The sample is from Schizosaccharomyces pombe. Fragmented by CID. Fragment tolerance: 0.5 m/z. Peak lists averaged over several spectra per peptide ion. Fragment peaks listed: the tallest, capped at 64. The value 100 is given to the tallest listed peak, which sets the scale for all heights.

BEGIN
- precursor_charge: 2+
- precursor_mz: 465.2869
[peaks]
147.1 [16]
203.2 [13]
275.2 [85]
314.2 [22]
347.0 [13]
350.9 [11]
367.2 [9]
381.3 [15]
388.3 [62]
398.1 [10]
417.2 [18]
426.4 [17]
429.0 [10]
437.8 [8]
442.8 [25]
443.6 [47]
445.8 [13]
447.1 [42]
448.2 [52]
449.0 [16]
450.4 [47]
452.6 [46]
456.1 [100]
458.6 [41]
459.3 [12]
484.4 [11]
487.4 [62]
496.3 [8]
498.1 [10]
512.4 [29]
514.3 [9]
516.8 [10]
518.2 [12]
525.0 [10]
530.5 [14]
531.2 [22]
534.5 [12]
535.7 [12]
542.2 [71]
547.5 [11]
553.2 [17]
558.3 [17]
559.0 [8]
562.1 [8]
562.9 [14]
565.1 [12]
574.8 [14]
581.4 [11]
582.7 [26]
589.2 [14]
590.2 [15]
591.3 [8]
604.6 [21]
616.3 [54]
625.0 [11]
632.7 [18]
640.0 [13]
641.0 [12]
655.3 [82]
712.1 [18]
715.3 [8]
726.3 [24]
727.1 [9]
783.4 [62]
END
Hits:
1) SLIEVLQK (very likely, 95%)
Molecular formula: C42H76N10O13 | Monoisotopic mass: 928.5593 Da | Bonds covered: 5 of 7 | From protein: Protein VAC14 homolog (SPBC25H2.03, P87145) | Residues: 436-443 | Residues the ladder does not order: S1-I3
Identified fragments: y1 at 147.1 | y2 at 275.2 | b3 at 314.2 | y3 at 388.3 | p-H2O^2 at 456.1 | y4 at 487.4 | b5 at 542.2 | y5 at 616.3 | b6 at 655.3 | b7 at 783.4